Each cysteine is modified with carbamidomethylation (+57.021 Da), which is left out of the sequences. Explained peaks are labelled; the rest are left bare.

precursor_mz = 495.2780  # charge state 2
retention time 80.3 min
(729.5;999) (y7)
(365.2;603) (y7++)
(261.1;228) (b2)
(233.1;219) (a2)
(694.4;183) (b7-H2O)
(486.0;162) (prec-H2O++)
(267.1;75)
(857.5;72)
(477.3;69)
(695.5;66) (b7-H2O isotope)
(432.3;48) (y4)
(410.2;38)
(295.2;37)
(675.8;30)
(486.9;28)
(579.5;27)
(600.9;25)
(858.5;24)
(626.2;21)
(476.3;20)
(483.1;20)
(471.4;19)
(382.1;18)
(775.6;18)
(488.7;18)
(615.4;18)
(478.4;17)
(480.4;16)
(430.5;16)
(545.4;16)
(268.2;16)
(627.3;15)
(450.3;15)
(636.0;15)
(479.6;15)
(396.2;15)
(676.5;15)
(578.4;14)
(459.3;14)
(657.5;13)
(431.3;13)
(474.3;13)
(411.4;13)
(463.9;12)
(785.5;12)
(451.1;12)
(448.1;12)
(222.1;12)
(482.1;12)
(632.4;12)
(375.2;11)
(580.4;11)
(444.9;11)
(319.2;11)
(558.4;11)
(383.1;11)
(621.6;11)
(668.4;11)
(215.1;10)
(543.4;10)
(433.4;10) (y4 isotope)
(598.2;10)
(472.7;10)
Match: FLPSIGPMK
Confidence in the match: high
Modifications: none | Calculated mass: 988.5416 Da | Matched intensity: 71% | Backbone bonds with an ion: 2 of 8 | Source protein: Probable glycolate oxidase iron-sulfur subunit (glcF, P94534) | Protein positions: 187-195 | Stretches of unproven order: F1-L2, P3-I5, G6-K9

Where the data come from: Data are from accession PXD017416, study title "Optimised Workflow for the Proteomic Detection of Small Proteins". Species: Bacillus subtilis subsp. subtilis str. 168. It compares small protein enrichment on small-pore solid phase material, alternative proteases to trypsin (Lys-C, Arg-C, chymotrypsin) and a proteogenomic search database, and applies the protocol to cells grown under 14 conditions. Sample details: strain: 168 trp+; material: cells; extract: trypsin digest; method: LTQ Orbitrap Elite, CID. Digestion enzyme: trypsin. Ions fragmented via CID. Fragment m/z values are accurate only to about 0.5.